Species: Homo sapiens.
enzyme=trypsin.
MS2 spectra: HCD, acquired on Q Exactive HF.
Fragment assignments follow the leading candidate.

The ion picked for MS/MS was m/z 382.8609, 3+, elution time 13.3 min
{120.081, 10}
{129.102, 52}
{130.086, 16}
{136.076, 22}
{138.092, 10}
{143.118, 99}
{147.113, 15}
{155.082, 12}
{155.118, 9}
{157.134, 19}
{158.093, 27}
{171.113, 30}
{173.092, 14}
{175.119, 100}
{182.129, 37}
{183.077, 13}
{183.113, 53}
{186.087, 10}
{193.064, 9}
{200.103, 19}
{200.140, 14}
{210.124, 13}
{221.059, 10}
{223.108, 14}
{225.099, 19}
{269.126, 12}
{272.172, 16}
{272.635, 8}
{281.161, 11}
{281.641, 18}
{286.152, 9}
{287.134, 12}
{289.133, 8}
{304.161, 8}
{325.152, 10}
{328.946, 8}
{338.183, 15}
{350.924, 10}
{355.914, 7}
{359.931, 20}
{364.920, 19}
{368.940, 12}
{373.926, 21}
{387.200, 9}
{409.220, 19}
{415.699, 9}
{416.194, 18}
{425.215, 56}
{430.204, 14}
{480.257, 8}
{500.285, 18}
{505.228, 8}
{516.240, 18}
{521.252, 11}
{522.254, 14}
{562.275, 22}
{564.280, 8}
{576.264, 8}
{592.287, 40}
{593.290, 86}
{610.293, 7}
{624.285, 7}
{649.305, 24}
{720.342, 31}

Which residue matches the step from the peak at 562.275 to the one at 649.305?
Delta = 87.030; match: serine (S) (residue mass 87.032).

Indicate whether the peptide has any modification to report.
No, none to report.

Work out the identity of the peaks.
175.119 = y1 +R | 338.183 = y2 +Y | 425.215 = y3 +S | 562.275 = y4 +H | 281.641 = y4++ | 649.305 = y5 +S | 720.342 = y6 +A | 158.093 = y1-NH3 | 272.635 = y4-H2O++ | 415.699 = y7-H2O++ | 416.194 = y7-NH3++ | 210.124 = b2-H2O | 281.161 = b3-H2O | 409.220 = b4-H2O | 480.257 = b5-H2O | 200.140 = a2 | 269.126 = internal-QAS-H2O | 287.134 = internal-QAS | 136.076 = immonium Y

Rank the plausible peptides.
1. QVAQASHSYR	99%

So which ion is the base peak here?
The peak at m/z 175.119 is assigned to y1, which represents the last residue (R), charge 1+.

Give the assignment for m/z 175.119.
That peak, m/z 175.119, is y1: the last residue (R), charge 1+.

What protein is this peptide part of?
Protein SCO2 homolog, mitochondrial (SCO2, O43819), residues 197 to 206.